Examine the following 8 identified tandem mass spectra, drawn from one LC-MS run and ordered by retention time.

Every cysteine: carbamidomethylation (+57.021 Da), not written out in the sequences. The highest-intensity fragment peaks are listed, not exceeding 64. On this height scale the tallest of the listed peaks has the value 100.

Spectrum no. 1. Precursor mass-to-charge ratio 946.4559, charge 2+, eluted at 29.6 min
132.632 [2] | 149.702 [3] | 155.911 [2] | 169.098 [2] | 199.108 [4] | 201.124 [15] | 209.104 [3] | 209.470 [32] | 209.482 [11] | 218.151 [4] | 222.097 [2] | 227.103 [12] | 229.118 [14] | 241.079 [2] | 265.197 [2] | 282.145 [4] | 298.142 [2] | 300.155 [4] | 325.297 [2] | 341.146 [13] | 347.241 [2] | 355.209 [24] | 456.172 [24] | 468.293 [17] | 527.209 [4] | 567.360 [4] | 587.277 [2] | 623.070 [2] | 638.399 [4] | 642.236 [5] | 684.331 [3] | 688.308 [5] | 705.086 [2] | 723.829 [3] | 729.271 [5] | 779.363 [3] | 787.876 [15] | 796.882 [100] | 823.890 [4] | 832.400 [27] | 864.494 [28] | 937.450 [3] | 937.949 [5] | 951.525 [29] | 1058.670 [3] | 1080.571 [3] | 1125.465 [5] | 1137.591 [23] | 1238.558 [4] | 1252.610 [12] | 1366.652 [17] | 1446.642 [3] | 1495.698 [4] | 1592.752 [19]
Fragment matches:
y2 218.151
y3 355.209
y4 468.293
y5 567.360
y6 638.399
y8 864.494
y9 951.525
y10 1080.571
y11 1137.591
y12 1252.610
y13 1366.652
y14 1495.698
y15 1592.752
y15^2+ 796.882
y16^2+ 832.400
b2 229.118
b3 300.155
b11 1125.465
y15-18^2+ 787.876
y16-17^2+ 823.890
b3-18 282.145
a2 201.124
p-18^2+ 937.450
p-17^2+ 937.949
int. AP 169.098
int. PE-28 199.108
int. HA 209.104
int. PE 227.103
int. APE 298.142
int. PEN 341.146
int. PEND 456.172
int. PENDGE 642.236
Potential peptides:
#1 EVAPENDGESPEAVIHAK (99%)
Modified residues: none
Error: +0.7 ppm
Backbone bonds with an ion: 15 of 17
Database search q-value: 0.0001

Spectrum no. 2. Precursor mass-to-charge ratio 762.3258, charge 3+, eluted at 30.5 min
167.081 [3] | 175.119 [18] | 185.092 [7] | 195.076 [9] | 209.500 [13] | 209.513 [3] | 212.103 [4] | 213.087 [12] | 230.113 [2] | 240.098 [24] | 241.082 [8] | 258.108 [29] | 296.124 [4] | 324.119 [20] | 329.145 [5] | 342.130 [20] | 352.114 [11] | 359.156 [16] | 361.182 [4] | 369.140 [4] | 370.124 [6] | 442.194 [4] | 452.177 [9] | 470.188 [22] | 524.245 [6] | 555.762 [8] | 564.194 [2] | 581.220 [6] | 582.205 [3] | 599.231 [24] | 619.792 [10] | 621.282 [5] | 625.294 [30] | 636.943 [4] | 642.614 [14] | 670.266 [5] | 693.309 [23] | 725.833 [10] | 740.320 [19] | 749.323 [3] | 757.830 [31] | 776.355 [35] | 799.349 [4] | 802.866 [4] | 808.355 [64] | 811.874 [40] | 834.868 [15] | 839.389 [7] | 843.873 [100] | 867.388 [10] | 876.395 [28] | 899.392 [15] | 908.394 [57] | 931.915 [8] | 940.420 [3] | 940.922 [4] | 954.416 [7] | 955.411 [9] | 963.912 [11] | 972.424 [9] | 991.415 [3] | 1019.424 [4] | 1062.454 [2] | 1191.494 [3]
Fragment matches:
y1 175.119
y3 361.182
y4 524.245
y5 625.294
y6 740.320
y7 839.389
y8 954.416
y9^2+ 555.762
y10^2+ 619.792
y11^2+ 693.309
y12^2+ 757.830
y13^2+ 808.355
y14^2+ 843.873
y15^2+ 908.394
y16^2+ 972.424
b2 213.087
b3 342.130
b4 470.188
b5 599.231
b6 670.266
y12-64^2+ 725.833
y12-17^2+ 749.323
y13-64^2+ 776.355
y13-18^2+ 799.349
y14-64^2+ 811.874
y14-18^2+ 834.868
y15-64^2+ 876.395
y15-18^2+ 899.392
y16-64^2+ 940.420
y16-17^2+ 963.912
b2-18 195.076
b3-18 324.119
b4-18 452.177
b5-18 581.220
b5-17 582.205
a2 185.092
a4 442.194
int. EQ-28 230.113
int. EQ-18 240.098
int. EQ 258.108
int. QEA 329.145
int. TEQ 359.156
y16-64^2+ M+1 940.922
Potential peptides:
#1 (pyro)-QTEQEATEM(ox)QRDVDTYADR (99%)
Modified residues: cyclisation to pyroglutamate on the N-terminus and oxidation on M9
Error: +0.3 ppm
Backbone bonds with an ion: 16 of 18
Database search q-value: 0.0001

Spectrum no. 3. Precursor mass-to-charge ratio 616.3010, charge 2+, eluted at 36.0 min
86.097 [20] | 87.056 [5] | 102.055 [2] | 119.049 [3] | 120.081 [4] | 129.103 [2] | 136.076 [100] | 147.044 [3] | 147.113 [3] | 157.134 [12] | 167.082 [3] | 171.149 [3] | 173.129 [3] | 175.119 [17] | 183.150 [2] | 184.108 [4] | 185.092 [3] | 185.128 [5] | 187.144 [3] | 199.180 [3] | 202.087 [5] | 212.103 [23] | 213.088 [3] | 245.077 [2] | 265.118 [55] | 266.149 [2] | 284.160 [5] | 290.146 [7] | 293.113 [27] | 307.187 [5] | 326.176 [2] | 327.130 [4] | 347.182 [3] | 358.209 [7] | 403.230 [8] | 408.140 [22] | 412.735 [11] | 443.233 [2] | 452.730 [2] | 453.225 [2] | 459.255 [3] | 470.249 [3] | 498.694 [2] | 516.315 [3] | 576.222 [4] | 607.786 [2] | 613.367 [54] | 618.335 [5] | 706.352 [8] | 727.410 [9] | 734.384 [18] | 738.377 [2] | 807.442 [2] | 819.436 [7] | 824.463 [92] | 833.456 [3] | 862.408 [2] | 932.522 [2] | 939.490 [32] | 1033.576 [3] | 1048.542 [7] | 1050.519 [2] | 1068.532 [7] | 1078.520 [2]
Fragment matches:
y1 175.119
y2 290.146
y3 403.230
y4 516.315
y5 613.367
y5^2+ 307.187
y6 727.410
y7 824.463
y7^2+ 412.735
y8 939.490
y8^2+ 470.249
y9 1068.532
b2 293.113
b3 408.140
y7-17 807.442
y9-18 1050.519
a2 265.118
p-17^2+ 607.786
int. PN-28 184.108
int. DP-28 185.092
int. PN 212.103
int. DP 213.088
int. ED 245.077
int. DPN 327.130
immonium L/I 86.097
immonium N 87.056
immonium E 102.055
immonium Y 136.076
Potential peptides:
#1 YEDPNPILDR (99%)
Modified residues: none
Error: -0.5 ppm
Backbone bonds with an ion: 9 of 9
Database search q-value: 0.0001

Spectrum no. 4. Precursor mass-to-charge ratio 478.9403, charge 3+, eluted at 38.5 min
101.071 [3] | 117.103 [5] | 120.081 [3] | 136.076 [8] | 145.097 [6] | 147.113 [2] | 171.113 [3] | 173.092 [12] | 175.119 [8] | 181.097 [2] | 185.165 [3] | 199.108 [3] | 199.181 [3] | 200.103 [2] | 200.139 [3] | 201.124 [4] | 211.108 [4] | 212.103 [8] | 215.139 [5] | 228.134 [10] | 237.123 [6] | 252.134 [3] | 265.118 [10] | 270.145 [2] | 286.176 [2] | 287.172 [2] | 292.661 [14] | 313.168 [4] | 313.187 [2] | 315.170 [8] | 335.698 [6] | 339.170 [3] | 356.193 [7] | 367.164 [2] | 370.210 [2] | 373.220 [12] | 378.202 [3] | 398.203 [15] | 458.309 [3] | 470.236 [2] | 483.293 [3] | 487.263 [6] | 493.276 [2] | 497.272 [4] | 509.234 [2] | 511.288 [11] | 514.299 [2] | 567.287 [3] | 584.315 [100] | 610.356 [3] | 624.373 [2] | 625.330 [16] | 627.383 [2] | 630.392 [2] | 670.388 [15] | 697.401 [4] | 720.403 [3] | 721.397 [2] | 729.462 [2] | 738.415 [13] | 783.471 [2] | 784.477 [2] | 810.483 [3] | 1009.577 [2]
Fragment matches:
y1 175.119
y3 373.220
y4 487.263
y5 584.315
y5^2+ 292.661
y6 697.401
y7 810.483
y9 1009.577
b2 228.134
b5 497.272
b6 625.330
b7 738.415
y3-17 356.193
y4-17 470.236
y5-17 567.287
b2-17 211.108
b7-18 720.403
a2 200.139
int. PT-28 171.113
int. PT-18 181.097
int. PT 199.108
int. AQ 200.103
int. PN 212.103
int. PTA-18 252.134
int. PTA 270.145
int. AQL 313.187
int. QPTA 398.203
int. PTAQL 511.288
int. PTAQLI 624.373
immonium Q 101.071
Potential peptides:
#1 VQPTAQLIPNPTR (99%)
Modified residues: none
Error: +0.0 ppm
Backbone bonds with an ion: 9 of 12
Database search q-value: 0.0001
Probable co-eluting peptide: TALPDAVLR, 2+, precursor 478.28. Ions: b2 173.092, b3 286.176, y4 458.309, y6 670.388, y7 783.471

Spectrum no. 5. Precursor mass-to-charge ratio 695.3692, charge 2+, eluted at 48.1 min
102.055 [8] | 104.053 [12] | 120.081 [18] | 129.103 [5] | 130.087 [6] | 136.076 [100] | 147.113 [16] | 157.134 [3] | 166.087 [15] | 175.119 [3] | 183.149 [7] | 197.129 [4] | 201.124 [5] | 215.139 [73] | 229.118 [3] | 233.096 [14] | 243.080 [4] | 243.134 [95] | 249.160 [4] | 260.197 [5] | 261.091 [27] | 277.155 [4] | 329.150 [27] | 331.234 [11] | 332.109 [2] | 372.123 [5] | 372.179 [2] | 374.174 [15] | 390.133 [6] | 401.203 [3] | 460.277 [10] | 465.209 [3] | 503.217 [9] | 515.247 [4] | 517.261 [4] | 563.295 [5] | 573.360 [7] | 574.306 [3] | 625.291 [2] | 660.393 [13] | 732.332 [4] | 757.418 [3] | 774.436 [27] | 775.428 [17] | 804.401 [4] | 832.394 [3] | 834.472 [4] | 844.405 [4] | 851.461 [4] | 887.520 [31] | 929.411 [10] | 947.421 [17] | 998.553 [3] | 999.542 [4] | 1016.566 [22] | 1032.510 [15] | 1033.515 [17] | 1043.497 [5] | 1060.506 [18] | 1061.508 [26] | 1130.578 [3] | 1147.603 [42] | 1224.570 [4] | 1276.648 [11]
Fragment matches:
y1 147.113
y2 260.197
y3 331.234
y4 460.277
y5 573.360
y6 660.393
y7 774.436
y8 887.520
y9 1016.566
y10 1147.603
y10^2+ 574.306
y11 1276.648
b2 243.134
b3 374.174
b4 503.217
y1-18 129.103
y1-17 130.087
y9-18 998.553
y9-17 999.542
y10-17 1130.578
a2 215.139
int. SI 201.124
int. EM-28 233.096
int. EM-18 243.080
int. EM 261.091
int. EME-18 372.123
int. EME 390.133
int. SIEA 401.203
immonium E 102.055
immonium M 104.053
Potential peptides:
#1 IEMELNSIEAIK (99%)
Modified residues: none
Error: +1.2 ppm
Backbone bonds with an ion: 11 of 11
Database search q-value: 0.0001

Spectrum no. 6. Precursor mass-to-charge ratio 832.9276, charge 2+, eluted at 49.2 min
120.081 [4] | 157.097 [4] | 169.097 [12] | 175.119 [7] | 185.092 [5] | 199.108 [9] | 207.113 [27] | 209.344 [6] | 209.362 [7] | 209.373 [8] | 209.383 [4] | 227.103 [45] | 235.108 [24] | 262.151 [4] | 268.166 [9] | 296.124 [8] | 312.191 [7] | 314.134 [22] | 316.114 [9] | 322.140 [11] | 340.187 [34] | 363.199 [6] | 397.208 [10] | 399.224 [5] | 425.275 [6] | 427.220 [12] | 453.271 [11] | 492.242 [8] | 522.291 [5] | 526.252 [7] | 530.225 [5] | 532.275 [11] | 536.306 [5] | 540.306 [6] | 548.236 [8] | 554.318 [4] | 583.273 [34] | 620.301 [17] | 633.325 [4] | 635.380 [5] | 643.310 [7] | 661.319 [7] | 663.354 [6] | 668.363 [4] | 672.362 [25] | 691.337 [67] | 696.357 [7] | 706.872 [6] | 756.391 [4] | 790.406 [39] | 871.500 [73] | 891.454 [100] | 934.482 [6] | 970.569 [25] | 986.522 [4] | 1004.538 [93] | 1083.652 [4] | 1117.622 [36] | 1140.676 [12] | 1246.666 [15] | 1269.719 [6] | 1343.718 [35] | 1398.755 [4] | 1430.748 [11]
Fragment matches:
y1 175.119
y2 262.151
y3 363.199
y4 492.242
y5 620.301
y6 691.337
y7 790.406
y8 891.454
y9 1004.538
y10 1117.622
y11 1246.666
y12 1343.718
y12^2+ 672.362
y13 1430.748
b2 235.108
b3 322.140
b5 548.236
b6 661.319
y9-18 986.522
y12-18^2+ 663.354
y13-18^2+ 706.872
b5-18 530.225
b6-18 643.310
b7-18 756.391
a2 207.113
a6 633.325
int. SP-28 157.097
int. SP 185.092
int. PE-28 199.108
int. PE 227.103
int. SPE-18 296.124
int. SPE 314.134
int. PEI 340.187
int. SPEI 427.220
int. PEIL 453.271
int. PEILT 554.318
immonium F 120.081
Potential peptides:
#1 SFSPEILTVAQETSR (99%)
Modified residues: none
Error: -0.6 ppm
Backbone bonds with an ion: 13 of 14
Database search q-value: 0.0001

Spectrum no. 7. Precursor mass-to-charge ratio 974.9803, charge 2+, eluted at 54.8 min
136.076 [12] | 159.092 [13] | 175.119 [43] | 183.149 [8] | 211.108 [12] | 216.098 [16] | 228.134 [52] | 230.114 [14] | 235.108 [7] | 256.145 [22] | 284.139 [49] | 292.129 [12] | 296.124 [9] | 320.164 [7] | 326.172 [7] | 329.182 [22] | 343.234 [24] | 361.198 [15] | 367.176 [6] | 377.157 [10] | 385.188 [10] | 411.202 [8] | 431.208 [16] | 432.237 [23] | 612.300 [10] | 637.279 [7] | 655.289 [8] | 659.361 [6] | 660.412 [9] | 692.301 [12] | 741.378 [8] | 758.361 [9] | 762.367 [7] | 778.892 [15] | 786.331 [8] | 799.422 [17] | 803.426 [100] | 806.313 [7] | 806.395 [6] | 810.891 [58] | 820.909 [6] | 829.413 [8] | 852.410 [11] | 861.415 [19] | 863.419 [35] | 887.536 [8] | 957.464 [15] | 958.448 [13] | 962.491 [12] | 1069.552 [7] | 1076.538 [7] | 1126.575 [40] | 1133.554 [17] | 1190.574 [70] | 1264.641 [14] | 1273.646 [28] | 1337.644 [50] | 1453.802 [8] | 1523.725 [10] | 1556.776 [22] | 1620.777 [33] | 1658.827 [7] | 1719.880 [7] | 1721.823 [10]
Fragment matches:
y1 175.119
y2 361.198
y3 432.237
y5 659.361
y6 806.395
y7 863.419
y8 962.491
y9 1076.538
y10 1133.554
y11 1190.574
y12 1337.644
y13 1523.725
y13^2+ 762.367
y14 1620.777
y14^2+ 810.891
y15 1721.823
y15^2+ 861.415
b2 228.134
b3 329.182
y7-64 799.422
y10-64 1069.552
y11-64 1126.575
y12-64 1273.646
y14-64 1556.776
y14-64^2+ 778.892
y15-64^2+ 829.413
y15-18^2+ 852.410
b2-17 211.108
b6-18 741.378
int. QT 230.114
int. PW-28 256.145
int. PW 284.139
int. TPW-18 367.176
int. TPW 385.188
int. PWF 431.208
immonium W 159.092
Potential peptides:
#1 VQTPWFGGNVGM(ox)NIAWR (99%)
Modified residues: oxidation on M12
Error: +2.4 ppm
Backbone bonds with an ion: 14 of 16
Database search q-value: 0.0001

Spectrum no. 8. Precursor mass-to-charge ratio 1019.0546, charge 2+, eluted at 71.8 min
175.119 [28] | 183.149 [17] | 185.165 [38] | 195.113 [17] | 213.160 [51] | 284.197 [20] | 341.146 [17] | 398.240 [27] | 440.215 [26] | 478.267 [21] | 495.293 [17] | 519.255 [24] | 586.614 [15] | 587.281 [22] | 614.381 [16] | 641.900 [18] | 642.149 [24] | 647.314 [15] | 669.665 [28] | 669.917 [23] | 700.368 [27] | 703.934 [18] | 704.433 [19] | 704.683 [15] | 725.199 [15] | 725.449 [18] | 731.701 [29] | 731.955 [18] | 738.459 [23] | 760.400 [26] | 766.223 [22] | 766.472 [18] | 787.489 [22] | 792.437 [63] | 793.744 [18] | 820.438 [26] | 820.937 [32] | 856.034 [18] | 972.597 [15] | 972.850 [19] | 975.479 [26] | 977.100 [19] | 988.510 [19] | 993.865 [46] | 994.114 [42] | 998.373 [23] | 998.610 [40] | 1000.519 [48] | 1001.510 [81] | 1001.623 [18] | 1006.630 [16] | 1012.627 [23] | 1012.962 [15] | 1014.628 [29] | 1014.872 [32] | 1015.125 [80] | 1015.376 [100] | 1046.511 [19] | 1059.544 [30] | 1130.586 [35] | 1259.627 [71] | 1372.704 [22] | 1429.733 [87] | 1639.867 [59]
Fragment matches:
y4 519.255
y5 647.314
y6 760.400
y8 988.510
y9 1059.544
y10 1130.586
y11 1259.627
y12 1372.704
y13 1429.733
y15 1639.867
y15^2+ 820.438
b2 213.160
b3 284.197
b4 398.240
b5 495.293
b5-17 478.267
a2 185.165
y15^2+ M+1 820.937
Potential peptides:
#1 VLANPIGIEAAEVLQAWDK (99%)
Modified residues: none
Error: +0.2 ppm
Backbone bonds with an ion: 13 of 18
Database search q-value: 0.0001

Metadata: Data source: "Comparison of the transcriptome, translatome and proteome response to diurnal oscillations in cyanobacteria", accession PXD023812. The sample was obtained from Synechocystis sp. PCC 6803 substr. GT-I. The study asks why oscillating transcription under day-night cycles does not translate into oscillating protein levels in cyanobacteria. Synechocystis sp. PCC 6803 was grown in a turbidostat photobioreactor under an artificial sinusoidal day-night light regime and sampled at five diurnal time points in duplicate. The runs are the shotgun proteomics layer of a transcriptome, translatome and proteome comparison. Sample details: strain: PCC 6803 substrain GT-I; material: cells; medium: BG-11; setting: turbidostat photobioreactor, artificial day-night light regime, 7% CO2. The enzyme used for digestion was trypsin. Instrument: Q Exactive HF; fragmentation: HCD.